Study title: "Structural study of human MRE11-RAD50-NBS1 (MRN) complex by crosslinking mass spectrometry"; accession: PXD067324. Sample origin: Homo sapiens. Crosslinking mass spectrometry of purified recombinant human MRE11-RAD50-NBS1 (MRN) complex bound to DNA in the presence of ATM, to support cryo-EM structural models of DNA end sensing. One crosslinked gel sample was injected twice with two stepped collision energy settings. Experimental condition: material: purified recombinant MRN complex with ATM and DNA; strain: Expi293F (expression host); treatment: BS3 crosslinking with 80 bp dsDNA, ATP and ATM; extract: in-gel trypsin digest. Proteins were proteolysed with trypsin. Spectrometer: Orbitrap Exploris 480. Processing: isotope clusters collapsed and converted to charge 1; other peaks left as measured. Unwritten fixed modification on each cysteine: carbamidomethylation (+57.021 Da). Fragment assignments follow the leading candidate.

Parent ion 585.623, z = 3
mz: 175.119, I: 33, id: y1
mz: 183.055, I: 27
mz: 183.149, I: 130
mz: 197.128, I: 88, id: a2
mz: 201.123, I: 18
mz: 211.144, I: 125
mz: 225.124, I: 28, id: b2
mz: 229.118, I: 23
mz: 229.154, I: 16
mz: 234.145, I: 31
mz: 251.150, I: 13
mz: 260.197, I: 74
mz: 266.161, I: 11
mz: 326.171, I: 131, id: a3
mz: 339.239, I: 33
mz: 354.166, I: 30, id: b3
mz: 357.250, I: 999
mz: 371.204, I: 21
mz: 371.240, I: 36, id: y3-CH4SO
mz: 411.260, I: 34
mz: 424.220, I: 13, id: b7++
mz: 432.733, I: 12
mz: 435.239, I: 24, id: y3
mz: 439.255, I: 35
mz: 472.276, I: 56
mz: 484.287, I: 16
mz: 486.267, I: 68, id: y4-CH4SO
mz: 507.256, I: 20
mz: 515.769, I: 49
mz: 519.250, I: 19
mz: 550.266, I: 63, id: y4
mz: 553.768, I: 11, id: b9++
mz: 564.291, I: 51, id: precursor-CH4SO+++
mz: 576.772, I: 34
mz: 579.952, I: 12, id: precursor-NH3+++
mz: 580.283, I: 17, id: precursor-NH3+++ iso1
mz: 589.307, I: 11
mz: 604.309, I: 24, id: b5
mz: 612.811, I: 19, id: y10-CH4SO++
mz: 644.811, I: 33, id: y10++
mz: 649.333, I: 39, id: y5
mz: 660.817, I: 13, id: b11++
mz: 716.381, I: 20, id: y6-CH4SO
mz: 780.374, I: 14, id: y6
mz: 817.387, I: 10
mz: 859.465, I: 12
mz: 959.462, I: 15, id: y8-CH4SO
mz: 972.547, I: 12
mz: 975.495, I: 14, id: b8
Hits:
* [-17.0265]-QLELHKDQMVDIM[+15.9949]R	0.99
Mods: cyclisation to pyroglutamate on the N-terminus and oxidation on M13
Chemical formula: C74H123N21O24S2
Monoisotopic mass: 1753.8491 Da
Matched intensity: 30%
Backbone bonds with an ion: 10 of 13
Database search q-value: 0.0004
Protein's organism: Homo sapiens